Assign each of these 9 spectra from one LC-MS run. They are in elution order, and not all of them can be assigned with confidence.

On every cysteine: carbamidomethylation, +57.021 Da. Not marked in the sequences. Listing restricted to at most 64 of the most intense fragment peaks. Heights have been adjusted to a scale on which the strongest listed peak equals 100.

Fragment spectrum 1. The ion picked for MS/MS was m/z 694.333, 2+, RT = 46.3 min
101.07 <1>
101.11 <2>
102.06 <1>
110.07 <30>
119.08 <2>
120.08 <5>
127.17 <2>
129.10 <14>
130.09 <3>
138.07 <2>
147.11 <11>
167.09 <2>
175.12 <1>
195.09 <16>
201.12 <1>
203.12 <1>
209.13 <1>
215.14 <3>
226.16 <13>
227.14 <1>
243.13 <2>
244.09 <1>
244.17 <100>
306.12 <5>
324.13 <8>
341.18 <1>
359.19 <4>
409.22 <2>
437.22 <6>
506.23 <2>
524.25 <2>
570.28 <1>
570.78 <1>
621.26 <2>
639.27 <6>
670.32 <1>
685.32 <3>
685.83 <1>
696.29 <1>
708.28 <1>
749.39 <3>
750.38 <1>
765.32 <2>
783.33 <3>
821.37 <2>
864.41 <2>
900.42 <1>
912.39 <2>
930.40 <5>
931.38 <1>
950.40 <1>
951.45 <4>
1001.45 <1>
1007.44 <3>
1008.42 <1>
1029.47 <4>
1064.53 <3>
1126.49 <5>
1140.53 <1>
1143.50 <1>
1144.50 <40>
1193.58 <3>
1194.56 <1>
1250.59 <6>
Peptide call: HGELSDGSFVDPK
Confidence: fair
Fragment assignments: 147.11 = y_1 | 244.17 = y_2 | 359.19 = y_3 | 749.39 = y_7 | 864.41 = y_8 | 951.45 = y_9 | 1064.53 = y_10 | 1193.58 = y_11 | 1250.59 = y_12 | 195.09 = b_2 | 324.13 = b_3 | 437.22 = b_4 | 524.25 = b_5 | 639.27 = b_6 | 696.29 = b_7 | 783.33 = b_8 | 930.40 = b_9 | 1029.47 = b_10 | 1144.50 = b_11 | 129.10 = y_1-18 | 130.09 = y_1-17 | 226.16 = y_2-18 | 227.14 = y_2-17 | 341.18 = y_3-18 | 306.12 = b_3-18 | 506.23 = b_5-18 | 765.32 = b_8-18 | 912.39 = b_9-18 | 1126.49 = b_11-18 | 167.09 = a_2 | 409.22 = a_4 | 201.12 = internal LS | 215.14 = internal EL-28 | 243.13 = internal EL | 101.11 = immonium K | 102.06 = immonium E | 110.07 = immonium H | 120.08 = immonium F

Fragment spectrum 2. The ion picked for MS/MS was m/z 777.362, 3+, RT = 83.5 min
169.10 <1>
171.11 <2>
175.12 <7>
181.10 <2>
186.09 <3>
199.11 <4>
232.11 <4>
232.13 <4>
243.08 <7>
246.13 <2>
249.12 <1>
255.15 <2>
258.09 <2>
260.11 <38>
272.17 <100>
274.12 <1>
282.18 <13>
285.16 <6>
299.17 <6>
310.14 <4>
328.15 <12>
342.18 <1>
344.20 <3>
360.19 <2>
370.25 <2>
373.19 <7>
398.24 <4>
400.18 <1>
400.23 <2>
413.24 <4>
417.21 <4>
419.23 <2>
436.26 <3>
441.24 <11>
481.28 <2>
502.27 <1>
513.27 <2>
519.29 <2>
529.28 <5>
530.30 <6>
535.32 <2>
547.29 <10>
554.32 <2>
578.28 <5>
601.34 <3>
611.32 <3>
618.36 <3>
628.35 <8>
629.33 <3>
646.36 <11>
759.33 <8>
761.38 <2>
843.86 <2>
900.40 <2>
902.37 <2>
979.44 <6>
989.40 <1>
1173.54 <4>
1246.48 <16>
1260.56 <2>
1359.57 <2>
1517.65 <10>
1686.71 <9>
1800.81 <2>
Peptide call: VCLPTELPCSPTSSNHYDPR
Confidence: good
Chemical formula: C98H152N28O34S2 | Stretches of unproven order: V1-C2, P4-L7, P8-C9, P11-D18
Fragment assignments: 175.12 = y_1 | 272.17 = y_2 | 1173.54 = y_10 | 1260.56 = y_11 | 1517.65 = y_13 | 759.33 = y_13^2 | 979.44 = y_17^2 | 260.11 = b_2 | 373.19 = b_3 | 255.15 = y_2-17 | 232.11 = a_2 | 171.11 = internal PT-28 | 181.10 = internal PT-18 | 199.11 = internal PT | 246.13 = internal CL-28 | 258.09 = internal PC | 274.12 = internal CL | 310.14 = internal PTE-18 | 328.15 = internal PTE | 441.24 = internal LPTE

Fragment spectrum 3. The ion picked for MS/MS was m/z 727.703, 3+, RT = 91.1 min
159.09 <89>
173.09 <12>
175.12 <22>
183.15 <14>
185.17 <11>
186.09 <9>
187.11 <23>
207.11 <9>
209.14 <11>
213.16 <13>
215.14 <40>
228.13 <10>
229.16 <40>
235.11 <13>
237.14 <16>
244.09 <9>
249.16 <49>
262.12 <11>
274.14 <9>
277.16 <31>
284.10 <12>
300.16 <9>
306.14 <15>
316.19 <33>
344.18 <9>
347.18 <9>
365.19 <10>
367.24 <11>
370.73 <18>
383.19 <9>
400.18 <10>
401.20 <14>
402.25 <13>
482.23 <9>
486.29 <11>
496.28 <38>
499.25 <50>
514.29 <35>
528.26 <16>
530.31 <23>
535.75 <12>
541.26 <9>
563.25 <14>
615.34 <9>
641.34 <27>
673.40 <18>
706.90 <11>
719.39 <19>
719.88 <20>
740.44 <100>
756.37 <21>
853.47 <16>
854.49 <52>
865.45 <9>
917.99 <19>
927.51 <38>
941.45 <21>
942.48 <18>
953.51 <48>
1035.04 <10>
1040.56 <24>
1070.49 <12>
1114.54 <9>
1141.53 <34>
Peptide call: HVQYIDGQEAWNPIQQVR
Confidence: firm
Chemical formula: C97H145N29O29 | Stretches of unproven order: H1-V2, G7-Q8, P13-I14, Q16-V17
Fragment assignments: 175.12 = y_1 | 402.25 = y_3 | 530.31 = y_4 | 740.44 = y_6 | 370.73 = y_6^2 | 854.49 = y_7 | 1040.56 = y_8 | 237.14 = b_2 | 365.19 = b_3 | 528.26 = b_4 | 641.34 = b_5 | 756.37 = b_6 | 941.45 = b_8 | 1070.49 = b_9 | 535.75 = b_9^2 | 1141.53 = b_10 | 347.18 = b_3-18 | 209.14 = a_2 | 159.09 = immonium W

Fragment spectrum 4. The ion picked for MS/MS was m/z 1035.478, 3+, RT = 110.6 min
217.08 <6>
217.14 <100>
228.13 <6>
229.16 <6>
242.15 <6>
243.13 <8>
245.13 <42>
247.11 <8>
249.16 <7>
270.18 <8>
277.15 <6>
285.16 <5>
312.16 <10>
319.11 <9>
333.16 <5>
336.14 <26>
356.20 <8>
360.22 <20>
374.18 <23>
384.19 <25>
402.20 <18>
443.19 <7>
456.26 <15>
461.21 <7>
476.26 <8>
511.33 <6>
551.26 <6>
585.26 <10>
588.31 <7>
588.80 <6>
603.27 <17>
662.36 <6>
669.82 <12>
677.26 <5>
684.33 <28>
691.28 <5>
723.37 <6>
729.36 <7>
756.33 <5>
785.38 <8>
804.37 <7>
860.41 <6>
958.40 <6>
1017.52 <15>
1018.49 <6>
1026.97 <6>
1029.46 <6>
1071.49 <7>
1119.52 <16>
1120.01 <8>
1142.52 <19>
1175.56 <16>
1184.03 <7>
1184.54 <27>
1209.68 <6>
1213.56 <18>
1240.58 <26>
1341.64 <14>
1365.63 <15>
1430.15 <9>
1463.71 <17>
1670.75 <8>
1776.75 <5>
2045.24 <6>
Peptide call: MLESYLEANNDVRDDYPFAHTFDAAAK selected as M+1
Confidence: good
Chemical formula: C137H199N35O46S | Stretches of unproven order: M1-L2, A8-N9, N10-D15, P17-H20, T21-D23, A24-K27
Fragment assignments: 360.22 = y_4 | 723.37 = y_7 | 588.31 = y_11^2 | 669.82 = y_12^2 | 1026.97 = y_18^2 | 1119.52 = y_20^2 | 1184.03 = y_21^2 | 1240.58 = y_22^2 | 1365.63 = y_24^2 | 1430.15 = y_25^2 | 245.13 = b_2 | 374.18 = b_3 | 461.21 = b_4 | 443.19 = b_4-18 | 217.14 = a_2 | 1029.46 = p-17^3 | 217.08 = internal ES | 243.13 = internal LE | 249.16 = internal YL-28 | 277.15 = internal YL

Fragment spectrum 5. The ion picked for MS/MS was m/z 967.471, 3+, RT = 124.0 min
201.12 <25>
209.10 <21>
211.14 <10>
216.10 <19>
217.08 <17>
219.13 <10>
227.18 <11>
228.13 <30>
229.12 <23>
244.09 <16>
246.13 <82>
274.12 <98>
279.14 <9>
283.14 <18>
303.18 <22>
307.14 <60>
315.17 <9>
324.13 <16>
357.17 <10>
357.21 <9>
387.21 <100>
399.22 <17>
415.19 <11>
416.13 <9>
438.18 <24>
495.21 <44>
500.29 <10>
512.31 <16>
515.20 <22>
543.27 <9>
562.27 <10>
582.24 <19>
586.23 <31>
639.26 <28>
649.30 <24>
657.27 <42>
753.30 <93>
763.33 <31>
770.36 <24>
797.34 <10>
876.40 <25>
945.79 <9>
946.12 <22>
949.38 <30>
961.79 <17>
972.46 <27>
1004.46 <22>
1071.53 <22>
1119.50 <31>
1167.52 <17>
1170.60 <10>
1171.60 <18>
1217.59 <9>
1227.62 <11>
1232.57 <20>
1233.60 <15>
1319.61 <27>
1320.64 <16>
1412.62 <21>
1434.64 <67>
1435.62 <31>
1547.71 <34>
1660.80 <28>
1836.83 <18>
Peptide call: KLDDAESNVVVGFLDGDDDLKNAFM[+15.9949]R selected as M+1
Confidence: good
Chemical formula: C124H195N33O45S | Stretches of unproven order: K1-D3, D4-V9, F13-L14, G16-R26
Fragment assignments: 649.30 = y_11^2 | 1412.62 = y_12 | 357.21 = b_3 | 972.46 = b_9 | 1071.53 = b_10 | 1170.60 = b_11 | 1227.62 = b_12 | 1171.60 = b_11 iso1

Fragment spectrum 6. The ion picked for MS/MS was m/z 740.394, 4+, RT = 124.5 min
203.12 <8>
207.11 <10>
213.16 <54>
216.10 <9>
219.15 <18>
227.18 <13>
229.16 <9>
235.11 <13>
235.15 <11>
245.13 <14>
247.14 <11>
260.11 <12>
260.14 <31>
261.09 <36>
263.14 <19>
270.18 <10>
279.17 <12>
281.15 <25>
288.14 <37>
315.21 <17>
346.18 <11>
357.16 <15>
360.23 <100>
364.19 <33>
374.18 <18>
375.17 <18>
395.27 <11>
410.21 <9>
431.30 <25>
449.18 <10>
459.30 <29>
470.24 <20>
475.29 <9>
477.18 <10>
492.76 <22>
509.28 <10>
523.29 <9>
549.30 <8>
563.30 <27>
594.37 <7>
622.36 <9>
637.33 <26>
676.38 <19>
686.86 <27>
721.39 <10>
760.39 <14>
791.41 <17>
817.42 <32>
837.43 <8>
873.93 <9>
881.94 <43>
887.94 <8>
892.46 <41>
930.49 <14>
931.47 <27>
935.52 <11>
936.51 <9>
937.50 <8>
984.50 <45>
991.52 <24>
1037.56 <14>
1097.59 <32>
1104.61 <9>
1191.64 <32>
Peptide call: VLREELEDIVENFVHN[-17.0265]GPRPASEGIR
Confidence: speculative
Fragment assignments: 281.15 = y_5^2 | 637.33 = y_12^2 | 686.86 = y_13^2 | 760.39 = y_14^2 | 817.42 = y_15^2 | 881.94 = y_16^2 | 931.47 = y_17^2 | 213.16 = b_2 | 984.50 = b_8 | 492.76 = b_8^2 | 1097.59 = b_9 | 549.30 = b_9^2

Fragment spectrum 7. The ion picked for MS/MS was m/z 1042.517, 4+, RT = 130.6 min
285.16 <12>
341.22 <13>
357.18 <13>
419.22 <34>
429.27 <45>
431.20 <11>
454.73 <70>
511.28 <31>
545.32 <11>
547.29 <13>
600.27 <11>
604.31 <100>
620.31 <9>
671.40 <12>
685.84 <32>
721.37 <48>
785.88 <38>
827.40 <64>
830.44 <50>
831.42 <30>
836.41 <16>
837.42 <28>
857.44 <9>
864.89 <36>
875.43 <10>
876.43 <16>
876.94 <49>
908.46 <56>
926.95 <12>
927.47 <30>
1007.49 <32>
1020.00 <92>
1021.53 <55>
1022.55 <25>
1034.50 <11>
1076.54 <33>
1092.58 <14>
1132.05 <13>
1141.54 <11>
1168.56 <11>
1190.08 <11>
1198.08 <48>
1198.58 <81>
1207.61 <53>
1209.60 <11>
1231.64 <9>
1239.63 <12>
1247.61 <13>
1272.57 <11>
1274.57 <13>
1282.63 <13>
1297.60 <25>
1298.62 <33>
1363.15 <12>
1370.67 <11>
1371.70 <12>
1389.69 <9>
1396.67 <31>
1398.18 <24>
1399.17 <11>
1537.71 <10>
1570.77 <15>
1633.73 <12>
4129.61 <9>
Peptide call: RHETLEAAIADYAETVNELGETANGLVESNHPESEQIK selected as M+2
Confidence: good
Chemical formula: C176H278N50O67 | Stretches of unproven order: R1-A7, N17-E18, G20-E21, A23-L26, S29-H31, P32-K38
Fragment assignments: 830.44 = y_7 | 1168.56 = y_10 | 1297.60 = y_11 | 1396.67 = y_12 | 876.43 = y_16^2 | 926.95 = y_17^2 | 1020.00 = y_19^2 | 1076.54 = y_20^2 | 1198.08 = y_22^2 | 1247.61 = y_23^2 | 1398.18 = y_26^2 | 837.42 = b_7 | 419.22 = b_7^2 | 908.46 = b_8 | 454.73 = b_8^2 | 1021.53 = b_9 | 511.28 = b_9^2 | 1092.58 = b_10 | 1207.61 = b_11 | 604.31 = b_11^2 | 1370.67 = b_12 | 685.84 = b_12^2 | 721.37 = b_13^2 | 1570.77 = b_14 | 785.88 = b_14^2 | 836.41 = b_15^2 | 1007.49 = b_18^2 | 1132.05 = y_21-18^2 | 620.31 = b_5-17 | 827.40 = b_15-18^2 | 876.94 = b_16-18^2 | 1198.58 = b_22-18^2 | 285.16 = internal NGL | 357.18 = internal NEL

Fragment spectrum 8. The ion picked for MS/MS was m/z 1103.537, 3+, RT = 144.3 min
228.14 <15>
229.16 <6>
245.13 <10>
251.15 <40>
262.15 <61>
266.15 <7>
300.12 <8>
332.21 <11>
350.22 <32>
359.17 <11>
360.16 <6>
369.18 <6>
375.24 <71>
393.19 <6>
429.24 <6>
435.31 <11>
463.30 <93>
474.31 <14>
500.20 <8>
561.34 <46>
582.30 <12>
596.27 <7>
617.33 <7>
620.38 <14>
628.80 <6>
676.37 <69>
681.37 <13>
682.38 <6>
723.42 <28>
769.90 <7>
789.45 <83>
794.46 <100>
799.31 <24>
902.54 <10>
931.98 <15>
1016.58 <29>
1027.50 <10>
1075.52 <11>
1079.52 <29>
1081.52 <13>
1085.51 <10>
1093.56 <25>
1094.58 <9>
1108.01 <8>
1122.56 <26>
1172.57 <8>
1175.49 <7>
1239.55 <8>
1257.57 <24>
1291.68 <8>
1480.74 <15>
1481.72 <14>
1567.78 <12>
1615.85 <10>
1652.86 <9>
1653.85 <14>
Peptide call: HLVLPYAPDSPTGEDFSTDTM[+15.9949]NIIDSVLSR selected as M+2
Confidence: fair
Also possible: HLVLPYAPDSPTGEDFSTDTM[+15.9949]N[+0.9840]IIDSVLSR selected as M+1 (speculative)
Fragment assignments (first sequence): 262.15 = y_2 | 375.24 = y_3 | 474.31 = y_4 | 561.34 = y_5 | 676.37 = y_6 | 789.45 = y_7 | 902.54 = y_8 | 1016.58 = y_9 | 582.30 = y_10^2 | 1480.74 = y_13 | 1567.78 = y_14 | 251.15 = b_2 | 350.22 = b_3 | 463.30 = b_4 | 723.42 = b_6 | 794.46 = b_7 | 1093.56 = b_10 | 1291.68 = b_12 | 245.13 = y_2-17 | 332.21 = b_3-18 | 435.31 = a_4 | 228.14 = internal NI | 300.12 = internal PDS | 500.20 = internal PTGED

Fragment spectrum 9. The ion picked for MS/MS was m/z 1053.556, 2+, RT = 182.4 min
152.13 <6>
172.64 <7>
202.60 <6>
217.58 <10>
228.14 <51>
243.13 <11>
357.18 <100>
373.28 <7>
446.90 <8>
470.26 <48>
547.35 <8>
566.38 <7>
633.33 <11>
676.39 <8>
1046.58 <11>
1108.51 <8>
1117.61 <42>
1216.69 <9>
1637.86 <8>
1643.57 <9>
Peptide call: [+43.0058]-AIEIYEQVAADAIESSILK
Confidence: good
Chemical formula: C93H152N22O33 | Stretches of unproven order: A1-I2, E6-Q7, A10-I13, I17-K19
Fragment assignments: 373.28 = y_3 | 547.35 = y_5 | 676.39 = y_6 | 1046.58 = y_10 | 1117.61 = y_11 | 1216.69 = y_12 | 228.14 = b_2 | 357.18 = b_3 | 470.26 = b_4 | 633.33 = b_5 | 243.13 = internal IE

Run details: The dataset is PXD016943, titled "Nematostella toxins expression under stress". Species: Nematostella vectensis. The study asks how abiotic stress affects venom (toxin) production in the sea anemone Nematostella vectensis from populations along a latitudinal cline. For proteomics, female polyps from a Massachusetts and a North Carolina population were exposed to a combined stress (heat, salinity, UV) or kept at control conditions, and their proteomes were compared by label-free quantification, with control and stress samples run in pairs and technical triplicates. Recorded for this sample: material: whole polyps (3 females pooled); strain: North Carolina population; treatment: control (20 °C, normal conditions). Protease: trypsin. The instrument was Q Exactive, and the fragmentation method was HCD.